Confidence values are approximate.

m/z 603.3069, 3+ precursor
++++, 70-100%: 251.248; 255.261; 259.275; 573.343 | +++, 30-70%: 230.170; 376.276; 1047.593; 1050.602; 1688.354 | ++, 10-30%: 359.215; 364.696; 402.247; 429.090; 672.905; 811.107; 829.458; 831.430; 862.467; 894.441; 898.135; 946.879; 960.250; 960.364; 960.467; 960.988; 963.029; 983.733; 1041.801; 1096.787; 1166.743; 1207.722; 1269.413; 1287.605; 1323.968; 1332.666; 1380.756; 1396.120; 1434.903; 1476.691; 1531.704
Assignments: cleaved tag 230.170, b_1 359.215, y_3 402.247, b_3 573.343, y_7 831.430, y_8 960.467
Peptide: (tmt)-EITQM(ox)ESNIDNLR, probability 0.90
Modifications: a TMT 6/10/11-plex tag on the N-terminus and oxidation on M5
Monoisotopic mass: 1806.8985 Da
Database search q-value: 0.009
Source protein: Tektin (MGAL_10B089700, A0A8B6FPY5)
Protein positions: 330-342
Species: Mytilus galloprovincialis
Neutral mass: 1806.899 Da
Residues whose order the peaks leave open: I2-T3, Q4-M5, S7-D10, N11-R13

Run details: Organism(s): Mytilus galloprovincialis. Experimental condition: run type: fraction series; material: gills; mixed conditions: control, solvent control (acetone) and TDCPP 10 µg/L at 7 and 28 days; extract: high pH reversed-phase peptide fraction; fraction: fraction 2. Proteins were proteolysed with trypsin. Spectrometer: LTQ Orbitrap Elite.